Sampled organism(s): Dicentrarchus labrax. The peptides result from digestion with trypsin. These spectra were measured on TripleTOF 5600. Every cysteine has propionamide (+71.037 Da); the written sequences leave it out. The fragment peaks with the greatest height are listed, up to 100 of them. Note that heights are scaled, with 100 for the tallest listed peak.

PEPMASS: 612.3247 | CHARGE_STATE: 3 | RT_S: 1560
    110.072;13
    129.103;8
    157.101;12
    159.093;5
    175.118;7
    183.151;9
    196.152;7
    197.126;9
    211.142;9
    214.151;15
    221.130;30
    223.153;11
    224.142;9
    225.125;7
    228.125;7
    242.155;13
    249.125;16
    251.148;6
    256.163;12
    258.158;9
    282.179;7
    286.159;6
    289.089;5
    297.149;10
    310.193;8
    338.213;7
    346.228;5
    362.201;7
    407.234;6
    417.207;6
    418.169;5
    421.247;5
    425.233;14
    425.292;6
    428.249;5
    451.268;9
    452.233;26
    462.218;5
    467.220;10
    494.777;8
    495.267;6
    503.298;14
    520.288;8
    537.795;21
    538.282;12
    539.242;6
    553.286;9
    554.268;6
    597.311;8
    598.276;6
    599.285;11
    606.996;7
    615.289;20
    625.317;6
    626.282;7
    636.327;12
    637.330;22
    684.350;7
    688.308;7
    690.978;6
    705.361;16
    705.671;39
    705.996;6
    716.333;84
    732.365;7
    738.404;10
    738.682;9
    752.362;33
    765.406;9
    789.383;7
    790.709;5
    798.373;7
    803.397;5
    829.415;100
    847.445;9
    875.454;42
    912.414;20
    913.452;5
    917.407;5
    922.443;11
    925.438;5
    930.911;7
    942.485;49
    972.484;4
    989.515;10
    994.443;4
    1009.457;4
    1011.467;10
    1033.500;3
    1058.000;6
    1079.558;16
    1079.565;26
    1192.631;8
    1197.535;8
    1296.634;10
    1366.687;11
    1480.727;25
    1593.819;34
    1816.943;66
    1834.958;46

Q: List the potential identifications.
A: QLLNCLHIITYYNR
Confidence: 0.99

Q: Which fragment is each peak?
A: 110.072 is imm H | 175.118 is y1 | 214.151 is a2 | 224.142 is b2-H2O | 225.125 is b2-NH3 | 451.268 is b4-H2O | 494.777 is b8-H2O^2 | 495.267 is b8-NH3^2 | 538.282 is int. CLHI | 539.242 is int. NCLH | 615.289 is y4 | 625.317 is b5-H2O | 716.333 is y5 | 732.365 is y11-NH3^2 | 738.404 is b6-H2O | 829.415 is y6 | 875.454 is b7-H2O | 989.515 is b8-NH3 | 1079.565 is y8 | 1192.631 is y9 | 1366.687 is y10 | 1480.727 is y11 | 1593.819 is y12 | 1834.958 is parent

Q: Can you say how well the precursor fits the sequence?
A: m/z calculated: 612.3259. Resulting error: -2.0 ppm.

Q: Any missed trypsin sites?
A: There are none.

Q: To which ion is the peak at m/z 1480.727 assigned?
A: The peak at m/z 1480.727 belongs to y11, i.e. the last 11 residues (NCLHIITYYNR), charge 1+.